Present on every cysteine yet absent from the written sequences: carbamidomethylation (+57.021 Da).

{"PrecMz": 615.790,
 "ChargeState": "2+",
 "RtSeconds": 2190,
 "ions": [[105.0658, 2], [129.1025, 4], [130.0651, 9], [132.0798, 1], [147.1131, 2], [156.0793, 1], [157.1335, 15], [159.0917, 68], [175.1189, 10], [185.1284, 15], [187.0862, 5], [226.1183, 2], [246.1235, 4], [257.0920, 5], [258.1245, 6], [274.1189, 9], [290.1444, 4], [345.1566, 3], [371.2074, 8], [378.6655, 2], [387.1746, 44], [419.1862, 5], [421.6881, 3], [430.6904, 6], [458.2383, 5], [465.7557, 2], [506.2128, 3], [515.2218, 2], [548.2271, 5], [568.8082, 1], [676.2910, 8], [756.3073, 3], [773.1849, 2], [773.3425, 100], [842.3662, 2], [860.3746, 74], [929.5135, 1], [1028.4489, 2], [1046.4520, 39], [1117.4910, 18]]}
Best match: LAWSPQEEDR
How sure: very high, 99%
Modifications: none
Calculated monoisotopic mass: 1229.5677 Da
Bonds covered: 9 of 9
From protein: Cystatin-SA (CST2, P09228)
Protein positions: 19-28
Stretches of unproven order: none
Explained peaks: y6 at 773.3425, y7 at 860.3746, imm. W at 159.0917, y6++ at 387.1746, y8 at 1046.4520, y9 at 1117.4910, a2 at 157.1335, b2 at 185.1284, y1 at 175.1189, int. WS at 274.1189, y5 at 676.2910, b3 at 371.2074, y7++ at 430.6904, int. AW at 258.1245, y4 at 548.2271, y3 at 419.1862, b4 at 458.2383, y2 at 290.1444, int. WS-CO at 246.1235, int. AWS at 345.1566, y7-H2O++ at 421.6881, int. PQ at 226.1183, y6-NH3++ at 378.6655, y8-NH3++ at 515.2218, y7-H2O at 842.3662, y8-H2O at 1028.4489

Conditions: The sample material stems from Homo sapiens. The method of fragmentation was HCD.